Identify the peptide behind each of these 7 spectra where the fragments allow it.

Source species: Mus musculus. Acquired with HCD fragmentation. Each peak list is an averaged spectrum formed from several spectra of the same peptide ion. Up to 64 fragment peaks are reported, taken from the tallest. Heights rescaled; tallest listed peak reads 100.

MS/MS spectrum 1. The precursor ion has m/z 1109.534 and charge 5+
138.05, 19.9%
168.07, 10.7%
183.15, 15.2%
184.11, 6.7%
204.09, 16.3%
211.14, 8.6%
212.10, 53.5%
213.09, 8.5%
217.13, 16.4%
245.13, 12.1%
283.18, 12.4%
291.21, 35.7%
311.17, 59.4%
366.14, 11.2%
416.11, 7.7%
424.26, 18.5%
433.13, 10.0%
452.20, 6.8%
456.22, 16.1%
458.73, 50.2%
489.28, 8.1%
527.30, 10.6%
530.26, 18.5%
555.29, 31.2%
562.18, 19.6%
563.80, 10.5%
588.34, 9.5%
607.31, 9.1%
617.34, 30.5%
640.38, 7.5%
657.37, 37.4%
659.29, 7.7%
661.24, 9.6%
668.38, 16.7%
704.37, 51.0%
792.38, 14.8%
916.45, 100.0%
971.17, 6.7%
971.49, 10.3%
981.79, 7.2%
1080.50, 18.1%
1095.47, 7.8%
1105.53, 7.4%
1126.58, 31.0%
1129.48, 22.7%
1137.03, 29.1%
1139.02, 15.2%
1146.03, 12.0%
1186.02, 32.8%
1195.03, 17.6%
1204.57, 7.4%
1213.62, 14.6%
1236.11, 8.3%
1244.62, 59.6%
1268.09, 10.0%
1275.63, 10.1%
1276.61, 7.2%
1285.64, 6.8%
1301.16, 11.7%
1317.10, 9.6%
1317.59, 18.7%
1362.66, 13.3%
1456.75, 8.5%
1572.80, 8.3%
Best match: (itraq4)-SLGSVS(ph)PSSSGFSSPHSGSTMSIPFPNVLPDFC(cam)K(itraq4)PSEVASPLPDSPNDK(itraq4)
Certainty: 85%
Close rivals: something else (prob. 15%)
Intensity explained: 74%
Peak annotations:
ion	m/z
y1	291.21
y4	617.34
y5	704.37
y7	916.45
y7^2	458.73
y9	1126.58
y9^2	563.80
y10	1213.62
y10^2	607.31
y20^2	1244.62
y21^2	1301.16
y24^3	971.17
b4	489.28
b5	588.34
b12	1317.59
b23^2	1195.03
b25^2	1317.10
y20-NH3^2	1236.11
b6-H3PO4	657.37
b10-H2O	1095.47
b22-H2O^2	1129.48
b23-H3PO4^2	1146.03
b23-H2O^2	1186.02
b25-H3PO4^2	1268.09
IP-CO internal	183.15
PN-CO internal	184.11
IP internal	211.14
PN internal	212.10
PD internal	213.09
PF-CO internal	217.13
PF internal	245.13
PNV internal	311.17
PNVL internal	424.26
PFPN internal	456.22
PFPNV internal	555.29
PFPNVL internal	668.38
PDFC(cam)K(itraq4) internal	792.38
y24^3+i	971.49

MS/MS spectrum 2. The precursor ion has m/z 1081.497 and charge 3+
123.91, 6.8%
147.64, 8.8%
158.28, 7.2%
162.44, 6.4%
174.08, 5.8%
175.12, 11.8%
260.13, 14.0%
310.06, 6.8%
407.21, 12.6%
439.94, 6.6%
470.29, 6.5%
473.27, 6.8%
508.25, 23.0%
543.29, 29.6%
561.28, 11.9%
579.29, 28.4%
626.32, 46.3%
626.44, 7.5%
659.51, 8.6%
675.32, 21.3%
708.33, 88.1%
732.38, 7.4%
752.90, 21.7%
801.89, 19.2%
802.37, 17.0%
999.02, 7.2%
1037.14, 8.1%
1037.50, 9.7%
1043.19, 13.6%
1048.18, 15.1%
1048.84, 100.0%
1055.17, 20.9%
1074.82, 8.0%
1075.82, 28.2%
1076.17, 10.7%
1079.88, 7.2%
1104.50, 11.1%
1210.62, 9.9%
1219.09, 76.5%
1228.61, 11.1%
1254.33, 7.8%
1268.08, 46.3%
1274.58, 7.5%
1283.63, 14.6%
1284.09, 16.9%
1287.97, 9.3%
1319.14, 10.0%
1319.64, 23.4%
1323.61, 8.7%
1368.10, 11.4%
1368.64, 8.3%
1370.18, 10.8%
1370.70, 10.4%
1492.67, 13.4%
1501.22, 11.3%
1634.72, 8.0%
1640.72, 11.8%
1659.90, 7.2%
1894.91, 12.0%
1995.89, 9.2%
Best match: (itraq4)-DFTAEPTENGSEAFPGVPS(ph)PTRAEGEAVR
Certainty: 90%
Intensity explained: 66%
Peak annotations:
ion	m/z
y1	175.12
y10^2	543.29
y12^2	675.32
y15^2	801.89
y21^2	1104.50
y24^2	1268.08
y26^2	1368.10
b1	260.13
b2	407.21
b3	508.25
b4	579.29
b5	708.33
b14	1640.72
y12-H3PO4^2	626.32
y15-H3PO4^2	752.90
y24-H3PO4^2	1219.09
y25-H3PO4^2	1283.63
y25-H2O^2	1323.61
y26-H3PO4^2	1319.14
b4-H2O	561.28
parent-H3PO4^3	1048.84
parent-NH3^3	1075.82
parent-NH3^3+i	1076.17
y26-H3PO4^2+i	1319.64

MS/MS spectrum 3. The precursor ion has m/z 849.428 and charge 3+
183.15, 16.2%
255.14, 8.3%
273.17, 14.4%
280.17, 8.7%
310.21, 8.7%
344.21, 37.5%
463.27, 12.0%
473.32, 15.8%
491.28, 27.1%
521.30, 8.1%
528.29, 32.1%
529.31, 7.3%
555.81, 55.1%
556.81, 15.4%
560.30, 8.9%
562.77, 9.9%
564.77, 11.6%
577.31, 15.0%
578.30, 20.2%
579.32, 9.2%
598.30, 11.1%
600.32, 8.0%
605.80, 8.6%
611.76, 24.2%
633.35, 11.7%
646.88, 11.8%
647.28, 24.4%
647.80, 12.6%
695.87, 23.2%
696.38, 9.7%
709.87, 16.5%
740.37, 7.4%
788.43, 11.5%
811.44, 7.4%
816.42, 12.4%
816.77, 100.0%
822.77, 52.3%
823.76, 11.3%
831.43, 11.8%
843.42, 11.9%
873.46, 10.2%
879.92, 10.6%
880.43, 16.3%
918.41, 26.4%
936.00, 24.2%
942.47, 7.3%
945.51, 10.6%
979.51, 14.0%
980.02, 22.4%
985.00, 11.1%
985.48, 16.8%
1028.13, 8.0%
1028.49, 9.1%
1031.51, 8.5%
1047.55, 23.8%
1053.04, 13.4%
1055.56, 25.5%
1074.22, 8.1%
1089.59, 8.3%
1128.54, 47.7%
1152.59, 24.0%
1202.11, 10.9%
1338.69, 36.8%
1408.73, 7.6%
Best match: (itraq4)-GAAFSPIPRS(ph)PLPIGPSSC(cam)ASPR
Certainty: 99%
Intensity explained: 51%
Peak annotations:
ion	m/z
y9	918.41
y10	1031.51
y11	1128.54
y11^2	564.77
y13	1338.69
y16^2	879.92
y18^2	985.00
y19^2	1028.49
b2	273.17
b3	344.21
b4	491.28
b5	578.30
b7	788.43
b9^2	521.30
b12^2	709.87
y2-NH3	255.14
y18-H3PO4^2	936.00
y19-H3PO4^2	979.51
y20-H3PO4^2	1053.04
b5-H2O	560.30
b10-H3PO4^2	555.81
a4	463.27
parent-H3PO4^3	816.77
y16^2+i	880.43
y19-H3PO4^2+i	980.02

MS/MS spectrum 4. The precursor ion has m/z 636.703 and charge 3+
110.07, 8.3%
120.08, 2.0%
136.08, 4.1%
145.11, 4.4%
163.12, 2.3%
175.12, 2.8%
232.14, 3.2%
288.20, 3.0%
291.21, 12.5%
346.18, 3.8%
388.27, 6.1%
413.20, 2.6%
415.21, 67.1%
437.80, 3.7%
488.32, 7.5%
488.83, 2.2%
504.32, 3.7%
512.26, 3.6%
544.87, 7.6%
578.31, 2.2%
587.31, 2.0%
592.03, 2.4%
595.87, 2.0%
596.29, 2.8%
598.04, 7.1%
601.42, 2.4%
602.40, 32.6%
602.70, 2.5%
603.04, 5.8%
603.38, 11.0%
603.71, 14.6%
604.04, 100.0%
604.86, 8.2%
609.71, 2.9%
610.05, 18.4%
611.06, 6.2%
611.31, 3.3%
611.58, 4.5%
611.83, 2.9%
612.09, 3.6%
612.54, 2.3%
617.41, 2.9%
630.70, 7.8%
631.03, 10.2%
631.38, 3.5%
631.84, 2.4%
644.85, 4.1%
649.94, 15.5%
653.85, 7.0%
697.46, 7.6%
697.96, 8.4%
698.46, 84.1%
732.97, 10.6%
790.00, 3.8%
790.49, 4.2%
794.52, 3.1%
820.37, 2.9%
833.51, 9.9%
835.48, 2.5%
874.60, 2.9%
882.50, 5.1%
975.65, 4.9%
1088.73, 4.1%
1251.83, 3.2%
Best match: (itraq4)-SNS(ph)PPILTK(itraq4)PTLK(itraq4)
Certainty: 99%
Intensity explained: 72%
Peak annotations:
ion	m/z
y1	291.21
y4	602.40
y5	874.60
y5^2	437.80
y6	975.65
y6^2	488.32
y7	1088.73
y7^2	544.87
y8^2	601.42
y9^2	649.94
y10^2	698.46
b1	232.14
b2	346.18
b6	820.37
b9^2	653.85
y11-H3PO4^2	732.97
y12-H3PO4^2	790.00
b3-H3PO4	415.21
b4-H3PO4	512.26
b7-H3PO4	835.48
b9-H3PO4^2	604.86
b9-H2O^2	644.85
parent-H3PO4^3	604.04
parent-H2O^3	630.70
parent-NH3^3	631.03
PPILTK(itraq4) internal	794.52
tag ion	145.11
y6^2+i	488.83
parent-NH3^3+i	631.38
y12-H3PO4^2+i	790.49

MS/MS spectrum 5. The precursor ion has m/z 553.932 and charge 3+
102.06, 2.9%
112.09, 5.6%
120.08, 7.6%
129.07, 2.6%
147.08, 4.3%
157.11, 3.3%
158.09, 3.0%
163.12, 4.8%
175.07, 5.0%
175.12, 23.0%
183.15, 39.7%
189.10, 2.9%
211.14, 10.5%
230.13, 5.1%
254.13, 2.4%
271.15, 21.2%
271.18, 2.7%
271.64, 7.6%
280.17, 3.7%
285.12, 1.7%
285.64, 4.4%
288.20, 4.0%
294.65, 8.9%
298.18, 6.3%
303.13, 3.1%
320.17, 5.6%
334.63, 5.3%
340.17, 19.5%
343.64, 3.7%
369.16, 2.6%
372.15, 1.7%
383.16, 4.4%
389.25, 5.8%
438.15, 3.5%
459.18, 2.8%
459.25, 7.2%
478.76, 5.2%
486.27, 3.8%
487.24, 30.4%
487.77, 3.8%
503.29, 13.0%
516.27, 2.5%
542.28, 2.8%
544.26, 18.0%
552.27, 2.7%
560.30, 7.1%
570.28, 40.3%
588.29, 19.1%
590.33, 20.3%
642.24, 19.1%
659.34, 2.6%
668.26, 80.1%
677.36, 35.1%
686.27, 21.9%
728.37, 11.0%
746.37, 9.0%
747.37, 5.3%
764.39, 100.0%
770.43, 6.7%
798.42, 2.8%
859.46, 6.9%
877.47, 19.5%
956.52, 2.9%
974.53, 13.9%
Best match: (itraq4)-M(ox)S(ph)LNPISM(ox)ARQR
Certainty: 90%
Intensity explained: 53%
Peak annotations:
ion	m/z
y1	175.12
y5	677.36
y6	764.39
y7	877.47
y8	974.53
y8^2	487.77
b4	686.27
y1-H2O	157.11
y1-NH3	158.09
y6-H2O	746.37
y6-NH3	747.37
y7-H2O	859.46
y8-H2O	956.52
y8-H2O^2	478.76
b4-H2O	668.26
PI-CO internal	183.15
PI internal	211.14
PIS-H2O internal	280.17
PIS internal	298.18
imm. R-NH3	112.09

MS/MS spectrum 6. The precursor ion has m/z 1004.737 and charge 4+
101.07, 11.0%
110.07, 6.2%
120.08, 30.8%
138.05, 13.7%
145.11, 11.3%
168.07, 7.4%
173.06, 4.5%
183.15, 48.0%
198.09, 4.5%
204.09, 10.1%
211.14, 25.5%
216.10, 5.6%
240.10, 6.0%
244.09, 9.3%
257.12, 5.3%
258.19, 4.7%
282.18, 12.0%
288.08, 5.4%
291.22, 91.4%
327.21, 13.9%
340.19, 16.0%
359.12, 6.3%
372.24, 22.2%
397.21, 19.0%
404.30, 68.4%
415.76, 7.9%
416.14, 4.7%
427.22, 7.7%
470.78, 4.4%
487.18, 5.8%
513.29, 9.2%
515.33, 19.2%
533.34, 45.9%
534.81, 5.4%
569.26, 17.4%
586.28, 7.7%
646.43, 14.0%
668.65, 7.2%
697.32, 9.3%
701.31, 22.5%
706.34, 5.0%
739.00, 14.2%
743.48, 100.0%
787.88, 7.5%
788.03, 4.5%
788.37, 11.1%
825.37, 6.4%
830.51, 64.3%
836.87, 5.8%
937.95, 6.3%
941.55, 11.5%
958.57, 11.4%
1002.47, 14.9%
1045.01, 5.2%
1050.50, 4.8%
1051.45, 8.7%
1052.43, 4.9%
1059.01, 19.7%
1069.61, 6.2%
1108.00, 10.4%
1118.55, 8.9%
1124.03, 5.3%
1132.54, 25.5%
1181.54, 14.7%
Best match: (itraq4)-LS(ph)WGYGEHNGPIHWNELFPIADGDQQSPIEIK(itraq4)
Certainty: 90%
Intensity explained: 89%
Peak annotations:
ion	m/z
y1	291.22
y2	404.30
y3	533.34
y4	646.43
y5	743.48
y5^2	372.24
y6	830.51
y6^2	415.76
y7	958.57
b1	258.19
b13^2	836.87
b16^2	1051.45
b16^3	701.31
b17^2	1108.00
b17^3	739.00
b18^2	1181.54
b18^3	788.03
y3-H2O	515.33
y7-NH3	941.55
y7-H2O^2	470.78
y8-NH3	1069.61
y8-H2O^2	534.81
b2-H3PO4	327.21
b3-H3PO4	513.29
b13-H3PO4^2	787.88
b15-H3PO4^2	937.95
b16-H3PO4^2	1002.47
b17-H3PO4^2	1059.01
b18-H3PO4^2	1132.54
DG internal	173.06
PI-CO internal	183.15
QS-H2O internal	198.09
PI internal	211.14
QS internal	216.10
NE internal	244.09
QQ internal	257.12
PIA internal	282.18
DGD internal	288.08
PIE internal	340.19
ADGD internal	359.12
PIAD internal	397.21
DGDQ internal	416.14
SPIE internal	427.22
PIADGD internal	569.26
imm. Q	101.07
imm. H	110.07
imm. F	120.08
tag ion	145.11
b18^3+i	788.37

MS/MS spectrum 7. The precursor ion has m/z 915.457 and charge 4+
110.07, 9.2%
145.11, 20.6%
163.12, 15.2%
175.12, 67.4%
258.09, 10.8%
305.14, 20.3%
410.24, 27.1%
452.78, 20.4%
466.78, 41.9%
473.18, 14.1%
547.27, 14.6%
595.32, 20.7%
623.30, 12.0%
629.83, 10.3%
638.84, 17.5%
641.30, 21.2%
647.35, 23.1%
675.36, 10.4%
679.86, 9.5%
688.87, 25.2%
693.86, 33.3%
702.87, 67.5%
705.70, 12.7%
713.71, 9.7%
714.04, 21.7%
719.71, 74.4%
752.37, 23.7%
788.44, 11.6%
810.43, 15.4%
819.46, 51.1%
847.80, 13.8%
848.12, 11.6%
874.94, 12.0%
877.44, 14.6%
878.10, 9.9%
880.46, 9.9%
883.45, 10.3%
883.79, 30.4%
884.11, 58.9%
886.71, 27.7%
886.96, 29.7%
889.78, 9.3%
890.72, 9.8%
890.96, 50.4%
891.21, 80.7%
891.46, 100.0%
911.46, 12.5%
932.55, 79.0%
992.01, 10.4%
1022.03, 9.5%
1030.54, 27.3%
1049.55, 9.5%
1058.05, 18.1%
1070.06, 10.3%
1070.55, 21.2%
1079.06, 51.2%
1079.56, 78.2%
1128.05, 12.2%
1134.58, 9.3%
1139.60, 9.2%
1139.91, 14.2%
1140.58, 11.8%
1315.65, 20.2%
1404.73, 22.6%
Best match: (itraq4)-C(cam)IEK(itraq4)IPC(cam)SQPPTIEHGSINLPRS(ph)SEERR
Certainty: 35%
Close rivals: (itraq4)-C(cam)IEK(itraq4)IPC(cam)SQPPTIEHGSINLPRSS(ph)EERR (prob. 30%); (itraq4)-C(cam)IEK(itraq4)IPC(cam)SQPPTIEHGS(ph)INLPRSSEERR (prob. 25%)
Peak annotations (first sequence):
ion	m/z
y1	175.12
y19^2	1128.05
y19^3	752.37
b1	305.14
b3	547.27
b4	819.46
b4^2	410.24
b5	932.55
b5^2	466.78
b7^2	595.32
b8^2	638.84
b9	1404.73
b9^2	702.87
y14-H3PO4^2	810.43
y15-H3PO4^2	874.94
y18-H3PO4^2	1030.54
y19-H3PO4^2	1079.06
b8-H2O^2	629.83
b9-H2O^2	693.86
parent-H3PO4^4	890.96
PC(cam) internal	258.09
PC(cam)SQ internal	473.18
imm. H	110.07
tag ion	145.11
parent-H3PO4^4+i	891.21
parent-H3PO4^4+2i	891.46
y19-H3PO4^2+i	1079.56